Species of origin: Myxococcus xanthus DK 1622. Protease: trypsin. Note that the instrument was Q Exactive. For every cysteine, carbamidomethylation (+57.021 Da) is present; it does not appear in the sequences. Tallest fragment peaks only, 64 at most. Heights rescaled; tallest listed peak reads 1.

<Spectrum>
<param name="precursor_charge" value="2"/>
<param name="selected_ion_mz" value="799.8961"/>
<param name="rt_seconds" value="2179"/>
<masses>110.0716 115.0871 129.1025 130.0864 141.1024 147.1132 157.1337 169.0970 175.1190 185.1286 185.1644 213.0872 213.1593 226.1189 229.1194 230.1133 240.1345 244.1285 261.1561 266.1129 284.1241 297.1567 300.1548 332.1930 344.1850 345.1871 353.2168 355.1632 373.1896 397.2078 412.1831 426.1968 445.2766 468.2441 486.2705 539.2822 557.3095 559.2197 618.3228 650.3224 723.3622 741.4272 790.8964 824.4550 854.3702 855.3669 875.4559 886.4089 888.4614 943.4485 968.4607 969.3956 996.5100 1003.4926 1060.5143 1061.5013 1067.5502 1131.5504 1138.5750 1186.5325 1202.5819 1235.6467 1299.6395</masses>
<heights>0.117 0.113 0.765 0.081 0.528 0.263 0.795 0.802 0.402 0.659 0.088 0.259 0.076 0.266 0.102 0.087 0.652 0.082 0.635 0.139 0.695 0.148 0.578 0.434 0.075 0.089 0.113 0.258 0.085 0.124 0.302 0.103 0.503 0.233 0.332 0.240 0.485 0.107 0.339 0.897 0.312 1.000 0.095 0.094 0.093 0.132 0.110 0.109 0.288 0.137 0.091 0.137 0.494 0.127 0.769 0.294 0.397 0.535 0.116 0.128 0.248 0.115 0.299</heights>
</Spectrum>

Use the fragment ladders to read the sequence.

The neutral mass is 1597.778 Da for the 2+ precursor at m/z 799.8961.

y ions, from the C-terminus, starting at water plus a proton (19.018):
y1 147.1132: +128.0954 = K
y2 261.1561: +114.0429 = N
y3 332.1930: +71.0369 = A
y4 445.2766: +113.0836 = L/I
y ion 741.4272: +296.1506 = a gap that this step does not resolve
y ion 888.4614: +147.0342 = M(+15.99)
y ion 1003.4926: +115.0312 = D
y ion 1060.5143: +57.0217 = G
y ion 1131.5504: +71.0361 = A
y ion 1202.5819: +71.0315 = A
y ion 1299.6395: +97.0576 = P
What remains between the final y ion and the whole peptide (MH+)? 299.15 = perhaps L/I + W (order unknown)

Stepping through the b ions from the N-terminus, beginning from a proton (1.007):
b2 185.1286: +184.1213 = perhaps A + L/I (order unknown)
b3 300.1548: +115.0262 = D
b4 397.2078: +97.0530 = P
b5 468.2441: +71.0363 = A
b6 539.2822: +71.0381 = A

So far the sequence reads (184.1213 Da)DPAAGDM(ox)(296.1506 Da)LANK, with masses in place of the unread parts. L = Leu or Ile.

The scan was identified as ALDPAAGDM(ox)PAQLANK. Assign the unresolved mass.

AL accounts for the 184.1213 gap (calc. 184.121).
PAQ accounts for the 296.1506 gap (calc. 296.148).
Its calculated mass is 1597.777 Da, and the precursor gives 1597.778.

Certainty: 0.99
Peaks accounted for:
mz,ion
741.4272,y7
650.3224,y13^2
169.0970,int(PA)
157.1337,a2
1060.5143,y10
129.1025,y1-H2O
284.1241,int(DPA)
185.1286,b2
240.1345,int(PAA)
261.1561,y2
300.1548,b3
1131.5504,y11
141.1024,int(PA-CO)
445.2766,y4
996.5100,y10-CH4SO
332.1930,y3
1067.5502,y11-CH4SO
618.3228,y13-CH4SO^2
412.1831,int(PAAGD)
1299.6395,y13
888.4614,y8
147.1132,y1
213.0872,int(DP)
355.1632,int(DPAA)
1202.5819,y12
539.2822,b6
468.2441,b5
297.1567,int(PAQ)
1003.4926,y9
397.2078,b4
1235.6467,y13-CH4SO
559.2197,int(PAAGDM(ox))
229.1194,int(LD)
790.8964,p-H2O^2
244.1285,y2-NH3
130.0864,y1-NH3